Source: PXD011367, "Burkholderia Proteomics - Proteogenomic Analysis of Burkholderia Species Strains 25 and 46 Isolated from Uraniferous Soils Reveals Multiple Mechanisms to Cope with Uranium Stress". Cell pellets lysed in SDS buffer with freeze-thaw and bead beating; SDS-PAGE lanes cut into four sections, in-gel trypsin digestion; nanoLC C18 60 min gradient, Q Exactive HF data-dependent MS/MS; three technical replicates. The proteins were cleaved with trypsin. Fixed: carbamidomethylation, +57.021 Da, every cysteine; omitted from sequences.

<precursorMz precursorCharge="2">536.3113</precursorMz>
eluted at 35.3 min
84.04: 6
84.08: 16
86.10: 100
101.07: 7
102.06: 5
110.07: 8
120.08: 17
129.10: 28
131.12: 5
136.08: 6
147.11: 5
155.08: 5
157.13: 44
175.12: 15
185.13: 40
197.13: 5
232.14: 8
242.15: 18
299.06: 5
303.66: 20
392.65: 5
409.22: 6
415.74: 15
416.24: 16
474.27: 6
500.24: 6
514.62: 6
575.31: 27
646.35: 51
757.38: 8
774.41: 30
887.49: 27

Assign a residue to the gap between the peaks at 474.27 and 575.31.
Observed 101.04, residue mass 101.05, matched to threonine (T).

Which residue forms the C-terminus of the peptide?
Arginine, written R.

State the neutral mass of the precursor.
It comes to 1070.608 Da, via (m/z − 1.00728) × 2.

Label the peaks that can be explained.
175.12 = y1; 232.14 = y2; 474.27 = y4; 575.31 = y5; 646.35 = y6; 774.41 = y7; 887.49 = y8; 185.13 = b2; 757.38 = y7-NH3; 157.13 = a2; 242.15 = int. LQ; 84.04 = immonium E-H2O; 86.10 = immonium L/I; 101.07 = immonium Q; 102.06 = immonium E

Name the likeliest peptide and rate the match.
AILQATLEGR
Assignment confidence: 0.99
Alternatives: none in contention

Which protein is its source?
ATPase AAA (clpV1_1, A0AAE8NBS1, Burkholderia cepacia), residues 853 to 862; it is shared, with other genes numbering 5.

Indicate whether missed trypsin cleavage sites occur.
Count: 0.